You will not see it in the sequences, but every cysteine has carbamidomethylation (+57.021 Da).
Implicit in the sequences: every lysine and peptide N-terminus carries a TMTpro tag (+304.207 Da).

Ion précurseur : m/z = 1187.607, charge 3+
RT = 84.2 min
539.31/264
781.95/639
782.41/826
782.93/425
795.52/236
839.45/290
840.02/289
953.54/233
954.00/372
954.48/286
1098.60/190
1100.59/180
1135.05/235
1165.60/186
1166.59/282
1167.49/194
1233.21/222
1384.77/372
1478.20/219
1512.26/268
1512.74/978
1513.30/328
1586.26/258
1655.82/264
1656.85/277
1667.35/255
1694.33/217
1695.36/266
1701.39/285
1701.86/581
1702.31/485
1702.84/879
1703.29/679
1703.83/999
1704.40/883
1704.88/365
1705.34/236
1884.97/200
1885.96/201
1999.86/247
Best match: SFPGYLELSNQDLDDLRQPSGEGETGK
Certainty: 90%
Modifications: only the fixed ones | Elemental formula: C142[13C]14H244N36[15N]4O54 | Bonds covered: 8 of 26 | Protein match: Cysteine--tRNA ligase (cysS, A0A291QB06) | Location: 155-181 | Order not fixed by the main ion series: S1-F2, P3-E7, L8-D12, L13-D14, L16-R17, P19-E22, G23-K27
Peak labels:
539.31 → b2
782.41 → y12 2+
795.52 → y5
839.45 → y13 2+
953.54 → y15 2+
1098.60 → b7
1135.05 → b17 2+
1165.60 → y9
1166.59 → y19-H2O 2+
1384.77 → a10
1655.82 → b12
1656.85 → b12 isotope

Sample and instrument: The sample was sourced from Streptomyces formicae. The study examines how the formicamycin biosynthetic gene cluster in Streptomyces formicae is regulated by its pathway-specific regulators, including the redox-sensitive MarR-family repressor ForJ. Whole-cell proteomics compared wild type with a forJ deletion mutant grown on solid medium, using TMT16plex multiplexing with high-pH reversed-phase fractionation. Conditions of this sample: material: whole-cell biomass; medium: SFM agar; time: 5 days growth. Proteolysis was carried out with trypsin. The instrument in this experiment was Orbitrap Eclipse; ions were fragmented by CID. Expect fragment mass errors of up to 0.5 m/z.